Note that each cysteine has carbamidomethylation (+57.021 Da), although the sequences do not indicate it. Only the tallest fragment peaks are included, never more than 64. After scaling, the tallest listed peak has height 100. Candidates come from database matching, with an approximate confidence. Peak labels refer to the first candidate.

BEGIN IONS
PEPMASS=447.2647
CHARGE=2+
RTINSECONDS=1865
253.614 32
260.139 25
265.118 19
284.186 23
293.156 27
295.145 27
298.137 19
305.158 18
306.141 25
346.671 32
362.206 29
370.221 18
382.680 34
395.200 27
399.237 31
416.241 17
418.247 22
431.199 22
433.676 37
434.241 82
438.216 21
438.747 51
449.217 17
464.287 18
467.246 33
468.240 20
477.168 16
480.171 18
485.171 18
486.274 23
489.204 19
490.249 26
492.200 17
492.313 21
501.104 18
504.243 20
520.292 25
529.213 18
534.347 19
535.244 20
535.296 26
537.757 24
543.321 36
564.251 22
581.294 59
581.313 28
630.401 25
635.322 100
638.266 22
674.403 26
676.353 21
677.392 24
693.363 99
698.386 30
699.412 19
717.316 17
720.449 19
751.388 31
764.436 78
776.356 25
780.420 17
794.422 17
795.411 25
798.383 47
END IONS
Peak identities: {"434.241": "y3 +TWK", "581.313": "y4 +F", "543.321": "b5-H2O", "438.747": "precursor-NH3(2+)"}
Best candidate: KALFTWK
Assignment confidence: 80%

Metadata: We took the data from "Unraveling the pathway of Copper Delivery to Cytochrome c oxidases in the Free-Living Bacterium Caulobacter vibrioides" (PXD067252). Species of origin: Caulobacter vibrioides NA1000. Recorded for this sample: strain: NA1000; material: whole cells. Cleaved with trypsin. Note that the instrument was timsTOF Pro.